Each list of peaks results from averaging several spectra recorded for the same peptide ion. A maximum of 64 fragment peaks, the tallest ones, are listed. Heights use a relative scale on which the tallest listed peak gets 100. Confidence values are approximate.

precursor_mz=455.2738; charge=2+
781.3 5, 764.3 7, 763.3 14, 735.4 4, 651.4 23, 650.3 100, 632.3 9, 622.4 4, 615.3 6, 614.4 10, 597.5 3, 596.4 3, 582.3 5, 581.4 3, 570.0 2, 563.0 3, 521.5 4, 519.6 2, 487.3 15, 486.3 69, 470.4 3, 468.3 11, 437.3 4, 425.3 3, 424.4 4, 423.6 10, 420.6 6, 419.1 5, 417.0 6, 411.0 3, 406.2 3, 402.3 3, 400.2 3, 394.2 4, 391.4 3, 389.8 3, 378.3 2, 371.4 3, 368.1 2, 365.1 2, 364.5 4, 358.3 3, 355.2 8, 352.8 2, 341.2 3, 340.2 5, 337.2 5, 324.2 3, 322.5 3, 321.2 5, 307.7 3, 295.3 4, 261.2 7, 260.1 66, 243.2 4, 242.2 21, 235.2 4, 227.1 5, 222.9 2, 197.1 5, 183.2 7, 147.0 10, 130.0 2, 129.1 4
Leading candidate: Q[-17.0265]ALKPEIK
How sure: 99%
Modified residues: cyclisation to pyroglutamate on Q1; Calculated mass: 908.5331 Da; Intensity explained: 65%; Bonds covered: 4 of 7
Fragment annotation: 129.1: y1-H2O, 147.0: y1, 242.2: y2-H2O, 260.1: y2, 406.2: b4-H2O, 468.3: y4-H2O, 486.3: y4, 487.3: y4+i, 596.4: y5-H2O, 614.4: y5, 632.3: b6-H2O, 650.3: b6, 651.4: b6+i, 763.3: b7, 764.3: b7+i

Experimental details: Sample organism: Schizosaccharomyces pombe. Fragmented using CID. The fragment scans are low resolution (about ±0.5 m/z).